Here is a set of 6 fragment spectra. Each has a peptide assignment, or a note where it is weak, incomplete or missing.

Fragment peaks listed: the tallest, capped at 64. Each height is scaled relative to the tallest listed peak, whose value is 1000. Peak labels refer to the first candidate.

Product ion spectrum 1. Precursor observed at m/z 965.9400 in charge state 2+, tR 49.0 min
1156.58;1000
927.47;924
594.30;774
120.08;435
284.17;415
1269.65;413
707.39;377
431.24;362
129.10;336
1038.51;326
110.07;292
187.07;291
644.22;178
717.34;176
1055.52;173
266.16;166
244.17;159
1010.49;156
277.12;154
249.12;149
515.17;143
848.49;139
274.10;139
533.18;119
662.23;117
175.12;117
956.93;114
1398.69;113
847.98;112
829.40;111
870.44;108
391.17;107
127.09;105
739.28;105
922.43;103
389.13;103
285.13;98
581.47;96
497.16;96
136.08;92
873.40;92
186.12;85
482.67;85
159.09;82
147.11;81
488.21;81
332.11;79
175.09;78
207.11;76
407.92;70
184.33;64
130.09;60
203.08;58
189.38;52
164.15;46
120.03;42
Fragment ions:
147.11  y1 +K
284.17  y2 +H
431.24  y3 +F
594.30  y4 +Y
707.39  y5 +I
870.44  y6 +Y
927.47  y7 +G
1055.52  y8 +Q
1156.58  y9 +T
1269.65  y10 +L
1398.69  y11 +E
829.40  y14 2+ +GSD
922.43  y16 2+ +GE
274.10  b3 +SGE
533.18  b6 +GSD
662.23  b7 +E
129.10  y1-H2O
130.09  y1-NH3
266.16  y2-H2O
1038.51  y8-NH3
515.17  b6-H2O
644.22  b7-H2O
956.93  parent-H2O 2+
187.07  int. GE
285.13  int. FH
332.11  int. SDE
389.13  int. EGSD
110.07  imm H
120.08  imm F
136.08  imm Y
Candidates, best first: {"SGEGSDELTQGYIYFHK": 0.99}
Cleavages seen: 13 of 16

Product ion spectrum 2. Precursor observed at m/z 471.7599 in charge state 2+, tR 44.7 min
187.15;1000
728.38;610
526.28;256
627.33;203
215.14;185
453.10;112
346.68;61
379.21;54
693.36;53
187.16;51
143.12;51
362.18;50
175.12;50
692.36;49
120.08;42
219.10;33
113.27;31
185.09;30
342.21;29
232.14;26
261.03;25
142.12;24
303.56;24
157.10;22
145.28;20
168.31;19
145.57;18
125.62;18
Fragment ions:
175.12  y1 +R
232.14  y2 +G
379.21  y3 +F
526.28  y4 +F
627.33  y5 +T
728.38  y6 +T
215.14  b2 +TL
362.18  y3-NH3
693.36  b6-H2O
187.15  a2
120.08  imm F
Candidates, best first: {"TLTTFFGR": 0.99}
Cleavages seen: 6 of 7

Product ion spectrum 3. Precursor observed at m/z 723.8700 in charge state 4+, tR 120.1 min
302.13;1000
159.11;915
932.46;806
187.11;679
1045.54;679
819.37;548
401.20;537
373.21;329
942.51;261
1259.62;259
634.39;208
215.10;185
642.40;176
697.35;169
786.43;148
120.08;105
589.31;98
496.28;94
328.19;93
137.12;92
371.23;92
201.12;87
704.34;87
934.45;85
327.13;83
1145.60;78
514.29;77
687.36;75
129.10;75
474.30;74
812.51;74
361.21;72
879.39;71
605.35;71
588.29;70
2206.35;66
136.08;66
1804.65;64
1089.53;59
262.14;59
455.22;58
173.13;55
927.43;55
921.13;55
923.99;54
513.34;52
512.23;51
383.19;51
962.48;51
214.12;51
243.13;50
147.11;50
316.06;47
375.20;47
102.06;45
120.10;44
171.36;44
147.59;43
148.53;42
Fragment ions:
147.11  y1 +K
262.14  y2 +D
361.21  y3 +V
474.30  y4 +L
589.31  y5 +D
704.34  y6 +D
819.37  y7 +D
932.46  y8 +L
1045.54  y9 +I
1259.62  y11 +DV
129.10  y1-H2O
879.39  b8-NH3
302.13  int. SVD
328.19  int. DVI
401.20  int. SVDV
102.06  imm E
Candidates, best first: {"[+42.0106]-EMPEKAPAGQLPRSVDVILDDDLVDK": 0.90}
Cleavages seen: 10 of 25

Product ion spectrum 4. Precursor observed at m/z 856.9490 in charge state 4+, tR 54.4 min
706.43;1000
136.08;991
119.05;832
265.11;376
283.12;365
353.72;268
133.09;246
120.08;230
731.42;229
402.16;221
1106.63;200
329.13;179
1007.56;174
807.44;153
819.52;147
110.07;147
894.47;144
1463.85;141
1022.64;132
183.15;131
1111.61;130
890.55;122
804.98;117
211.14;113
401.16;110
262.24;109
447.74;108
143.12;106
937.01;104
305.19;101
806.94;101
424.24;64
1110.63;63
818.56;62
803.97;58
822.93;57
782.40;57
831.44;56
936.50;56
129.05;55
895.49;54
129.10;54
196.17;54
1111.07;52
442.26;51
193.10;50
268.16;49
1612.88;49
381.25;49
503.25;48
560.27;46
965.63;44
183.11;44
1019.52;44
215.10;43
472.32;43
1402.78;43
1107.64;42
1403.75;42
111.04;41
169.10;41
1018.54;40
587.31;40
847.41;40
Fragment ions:
472.32  y4
305.19  y5 2+ +H
706.43  y6 +P
353.72  y6 2+
819.52  y7 +L
890.55  y8 +A
1110.63  y10 +GY
1612.88  y14
806.94  y14 2+
503.25  int. PIYE
560.27  int. PIYEG
110.07  imm H
136.08  imm Y
807.44  y14 2+ M+1
Candidates, best first: {"GRTTGIVM[+15.9949]DSGDGVTHIVPIYEGYALPHAILR": 0.60, "other": 0.40}

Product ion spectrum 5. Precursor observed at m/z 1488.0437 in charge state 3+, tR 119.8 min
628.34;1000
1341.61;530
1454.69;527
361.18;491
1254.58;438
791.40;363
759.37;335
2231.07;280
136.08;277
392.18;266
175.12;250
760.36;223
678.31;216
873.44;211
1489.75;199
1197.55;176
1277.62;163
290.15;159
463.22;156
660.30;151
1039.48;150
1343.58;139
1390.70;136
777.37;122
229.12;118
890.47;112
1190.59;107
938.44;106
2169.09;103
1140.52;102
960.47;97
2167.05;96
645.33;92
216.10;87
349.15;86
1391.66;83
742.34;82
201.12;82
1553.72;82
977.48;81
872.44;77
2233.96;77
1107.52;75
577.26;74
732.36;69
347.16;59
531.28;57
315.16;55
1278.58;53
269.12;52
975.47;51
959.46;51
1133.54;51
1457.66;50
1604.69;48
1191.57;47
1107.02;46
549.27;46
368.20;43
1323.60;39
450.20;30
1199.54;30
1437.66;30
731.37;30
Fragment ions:
175.12  y1 +R
290.15  y2 +D
361.18  y3 +A
628.34  y6 +PGI
791.40  y7 +Y
938.44  y8 +M[+15.9949]
1039.48  y9 +T
1140.52  y10 +T
1197.55  y11 +G
1254.58  y12 +G
1341.61  y13 +S
1454.69  y14 +L
1277.62  y13-CH4SO
1323.60  y13-H2O
1390.70  y14-CH4SO
1437.66  y14-NH3
1489.75  y15-CH4SO
201.12  int. SI
216.10  int. GGT
229.12  int. DI
315.16  int. NSI
349.15  int. YAN
392.18  int. DLY
463.22  int. DLYA
136.08  imm Y
Candidates, best first: {"IHETTYNSIMKC[+57.0215]DIDIRKDLYANNVLSGGTTM[+15.9949]YPGIADR": 0.90}
Cleavages seen: 12 of 38

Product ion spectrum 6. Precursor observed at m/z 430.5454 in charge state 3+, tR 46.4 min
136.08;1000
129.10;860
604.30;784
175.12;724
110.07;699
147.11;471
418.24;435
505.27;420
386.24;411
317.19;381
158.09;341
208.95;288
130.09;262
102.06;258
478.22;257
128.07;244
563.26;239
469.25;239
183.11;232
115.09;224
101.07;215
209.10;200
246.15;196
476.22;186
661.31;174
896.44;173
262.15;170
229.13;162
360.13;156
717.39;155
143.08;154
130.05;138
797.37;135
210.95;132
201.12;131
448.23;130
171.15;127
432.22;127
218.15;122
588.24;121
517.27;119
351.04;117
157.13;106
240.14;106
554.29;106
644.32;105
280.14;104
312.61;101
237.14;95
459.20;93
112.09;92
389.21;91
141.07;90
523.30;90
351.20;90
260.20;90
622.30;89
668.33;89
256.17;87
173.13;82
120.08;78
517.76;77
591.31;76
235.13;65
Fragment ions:
175.12  y1 +R
246.15  y2 +A
317.19  y3 +A
418.24  y4 +T
505.27  y5 +S
668.33  y6 +Y
797.37  y7 +E
896.44  y8 +V
517.27  y9 2+ +H
622.30  b6
476.22  b5-NH3
478.22  b9-H2O 2+
158.09  a2
229.13  a3
280.14  int. AAH
102.06  imm E
110.07  imm H
112.09  imm R-NH3
136.08  imm Y
Candidates, best first: {"NAAHVEYSTAAR": 0.99}
Cleavages seen: 9 of 11

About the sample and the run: Source organism: Homo sapiens. Fragment ions were generated by HCD.